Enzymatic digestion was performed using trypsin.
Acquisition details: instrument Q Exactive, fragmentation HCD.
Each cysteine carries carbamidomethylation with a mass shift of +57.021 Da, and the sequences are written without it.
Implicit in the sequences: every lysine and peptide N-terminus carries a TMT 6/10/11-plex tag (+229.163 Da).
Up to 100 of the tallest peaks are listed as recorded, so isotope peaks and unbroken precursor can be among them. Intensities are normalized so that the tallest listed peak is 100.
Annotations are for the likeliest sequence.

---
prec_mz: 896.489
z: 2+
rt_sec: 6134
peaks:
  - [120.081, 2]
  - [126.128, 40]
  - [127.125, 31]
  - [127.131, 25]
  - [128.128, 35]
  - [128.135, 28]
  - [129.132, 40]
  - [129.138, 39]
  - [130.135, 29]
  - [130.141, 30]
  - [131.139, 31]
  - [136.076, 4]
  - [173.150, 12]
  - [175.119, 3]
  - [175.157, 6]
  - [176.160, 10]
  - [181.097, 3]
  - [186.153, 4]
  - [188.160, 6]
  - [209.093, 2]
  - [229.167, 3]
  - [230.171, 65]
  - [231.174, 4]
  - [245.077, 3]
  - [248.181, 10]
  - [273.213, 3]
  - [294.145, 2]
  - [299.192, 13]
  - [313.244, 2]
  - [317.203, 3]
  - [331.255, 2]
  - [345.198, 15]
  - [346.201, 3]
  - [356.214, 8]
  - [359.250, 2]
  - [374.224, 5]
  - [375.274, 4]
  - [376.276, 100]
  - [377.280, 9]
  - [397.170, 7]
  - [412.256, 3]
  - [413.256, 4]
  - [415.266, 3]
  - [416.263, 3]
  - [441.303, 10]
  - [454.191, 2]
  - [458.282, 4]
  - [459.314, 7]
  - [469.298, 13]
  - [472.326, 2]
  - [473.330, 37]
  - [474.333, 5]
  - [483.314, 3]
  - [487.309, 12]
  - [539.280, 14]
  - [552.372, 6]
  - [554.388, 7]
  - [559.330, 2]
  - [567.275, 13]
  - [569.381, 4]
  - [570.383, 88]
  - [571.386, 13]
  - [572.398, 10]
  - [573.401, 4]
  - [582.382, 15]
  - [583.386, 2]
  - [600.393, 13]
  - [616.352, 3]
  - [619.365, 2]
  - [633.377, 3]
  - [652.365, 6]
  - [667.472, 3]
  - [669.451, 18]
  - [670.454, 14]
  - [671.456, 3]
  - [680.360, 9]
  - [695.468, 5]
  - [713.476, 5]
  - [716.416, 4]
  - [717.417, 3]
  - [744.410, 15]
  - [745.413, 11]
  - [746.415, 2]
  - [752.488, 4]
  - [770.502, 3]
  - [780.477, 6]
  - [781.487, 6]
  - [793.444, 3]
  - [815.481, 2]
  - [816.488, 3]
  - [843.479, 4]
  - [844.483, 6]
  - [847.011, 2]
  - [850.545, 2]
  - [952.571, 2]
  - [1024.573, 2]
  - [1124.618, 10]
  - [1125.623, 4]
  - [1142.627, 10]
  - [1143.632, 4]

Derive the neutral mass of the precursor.
Neutral mass: 1790.963 Da; formula: (m/z − 1.00728) × 2.

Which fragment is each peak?
| m/z | ion |
|---|---|
| 126.128 | reporter ion |
| 127.125 | reporter ion |
| 127.131 | reporter ion |
| 128.128 | reporter ion |
| 128.135 | reporter ion |
| 129.132 | reporter ion |
| 129.138 | reporter ion |
| 130.135 | reporter ion |
| 130.141 | reporter ion |
| 131.139 | reporter ion |
| 230.171 | intact tag |
| 231.174 | intact tag 13C |
| 356.214 | b2-98 |
| 359.250 | y1-17 |
| 376.276 | y1 |
| 377.280 | y1 13C |
| 397.170 | b1 |
| 454.191 | b2 |
| 469.298 | b3-98 |
| 473.330 | y2 |
| 474.333 | y2 13C |
| 539.280 | a3 |
| 552.372 | y3-18 |
| 567.275 | b3 |
| 570.383 | y3 |
| 571.386 | y3 13C |
| 582.382 | b4-98 |
| 583.386 | b4-98 13C |
| 652.365 | a4 |
| 680.360 | b4 |
| 695.468 | b5-98 |
| 752.488 | b6-98 |
| 793.444 | b5 |
| 952.571 | b8-98 |
| 1124.618 | b10-98 |
| 1125.623 | b10-98 13C |

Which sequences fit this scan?
1. S[+79.9663]GIIIGAEGDPPK | confident